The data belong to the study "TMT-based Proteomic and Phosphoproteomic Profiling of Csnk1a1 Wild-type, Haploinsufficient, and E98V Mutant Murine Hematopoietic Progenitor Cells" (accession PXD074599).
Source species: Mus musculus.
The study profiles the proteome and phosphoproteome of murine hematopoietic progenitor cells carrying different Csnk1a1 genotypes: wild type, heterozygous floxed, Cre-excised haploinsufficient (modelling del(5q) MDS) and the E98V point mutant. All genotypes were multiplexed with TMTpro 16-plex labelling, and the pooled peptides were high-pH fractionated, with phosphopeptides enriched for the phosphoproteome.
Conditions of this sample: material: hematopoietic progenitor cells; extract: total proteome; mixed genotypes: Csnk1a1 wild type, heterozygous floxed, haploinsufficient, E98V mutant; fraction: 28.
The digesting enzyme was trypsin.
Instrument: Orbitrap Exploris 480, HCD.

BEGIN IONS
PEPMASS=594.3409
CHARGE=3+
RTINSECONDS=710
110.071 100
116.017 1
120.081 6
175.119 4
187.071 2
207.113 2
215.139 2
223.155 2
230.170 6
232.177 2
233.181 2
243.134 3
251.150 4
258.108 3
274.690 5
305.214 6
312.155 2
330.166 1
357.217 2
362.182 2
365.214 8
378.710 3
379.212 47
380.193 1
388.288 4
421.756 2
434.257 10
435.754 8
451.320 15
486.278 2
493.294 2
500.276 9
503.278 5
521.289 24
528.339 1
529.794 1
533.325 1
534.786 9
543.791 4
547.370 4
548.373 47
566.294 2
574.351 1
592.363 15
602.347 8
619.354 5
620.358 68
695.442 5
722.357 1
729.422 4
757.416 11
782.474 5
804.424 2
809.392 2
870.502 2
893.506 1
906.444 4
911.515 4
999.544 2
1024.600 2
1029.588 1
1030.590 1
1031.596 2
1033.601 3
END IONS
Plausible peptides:
#1 (tmtpro)-ESVHLESFPK(tmtpro) (prob. 99%)
Modifications: a TMTpro tag on the N-terminus and a TMTpro tag on K10; Elemental formula: C69[13C]14H131N15[15N]4O23; Intensity explained: 85%; Source protein: Paired amphipathic helix protein Sin3a (Sin3a, Q60520); Taxon: Mus musculus; Neutral mass: 1780.001 Da
Peaks accounted for:
mz,ion
110.071,H immonium
120.081,F immonium
215.139,int LE-CO
223.155,int HL-CO
243.134,int LE
251.150,int HL
274.690,y2^2
305.214,cleaved tag
312.155,int LES-H2O
330.166,int LES
362.182,int HLE-H2O
379.212,b4^2
380.193,int HLE
434.257,b1
435.754,b5^2
451.320,y1
493.294,a2
500.276,b6^2
503.278,b2-H2O
521.289,b2
534.786,b7-H2O^2
543.791,b7^2
548.373,y2
592.363,a3
602.347,b3-H2O
620.358,b3
695.442,y3
729.422,a4
757.416,b4
782.474,y4
870.502,b5
893.506,y5-H2O
911.515,y5
999.544,b6
1024.600,y6